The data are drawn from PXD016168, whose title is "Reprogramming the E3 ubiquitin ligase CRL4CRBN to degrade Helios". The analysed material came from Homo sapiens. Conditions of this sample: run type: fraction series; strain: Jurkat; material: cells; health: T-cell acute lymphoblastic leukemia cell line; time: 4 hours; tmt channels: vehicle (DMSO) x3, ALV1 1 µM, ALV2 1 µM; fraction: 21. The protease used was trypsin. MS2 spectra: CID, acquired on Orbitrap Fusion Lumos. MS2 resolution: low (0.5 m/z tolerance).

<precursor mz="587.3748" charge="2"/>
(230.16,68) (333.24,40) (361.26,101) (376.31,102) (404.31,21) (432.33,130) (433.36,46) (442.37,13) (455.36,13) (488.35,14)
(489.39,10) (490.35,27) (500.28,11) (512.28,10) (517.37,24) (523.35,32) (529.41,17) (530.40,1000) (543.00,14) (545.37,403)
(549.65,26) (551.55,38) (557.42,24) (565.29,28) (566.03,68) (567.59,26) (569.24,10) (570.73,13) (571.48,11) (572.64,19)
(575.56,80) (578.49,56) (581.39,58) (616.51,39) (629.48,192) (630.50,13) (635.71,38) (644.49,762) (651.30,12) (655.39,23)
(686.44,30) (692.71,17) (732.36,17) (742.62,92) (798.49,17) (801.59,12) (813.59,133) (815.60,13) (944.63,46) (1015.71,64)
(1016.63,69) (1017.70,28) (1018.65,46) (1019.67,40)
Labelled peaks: 376.31 is y1 +K(tmt); 433.36 is y2 +G; 530.40 is y3 +P; 629.48 is y4 +V; 742.62 is y5 +L; 813.59 is y6 +A; 361.26 is b1 +(tmt)-M; 432.33 is b2 +A; 545.37 is b3 +L; 644.49 is b4 +V; 798.49 is b6 +PG; 333.24 is a1; 404.31 is a2; 517.37 is a3; 616.51 is a4; 578.49 is precursor-H2O++; 630.50 is y4 M+1
Possible sequences: {"(tmt)-MALVPGK(tmt)": "very high, 99%"}
Modifications: a TMT 6/10/11-plex tag on the N-terminus and a TMT 6/10/11-plex tag on K7 | Precursor error: -0.6 ppm | Explained intensity: 74% | Cleavages seen: 6 of 6 | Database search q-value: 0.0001 | Source protein: Leucine--tRNA ligase, mitochondrial (LARS2, Q15031) | Position in protein: 333-339 | Measured neutral mass: 1172.735 Da | Residues the ladder does not order: none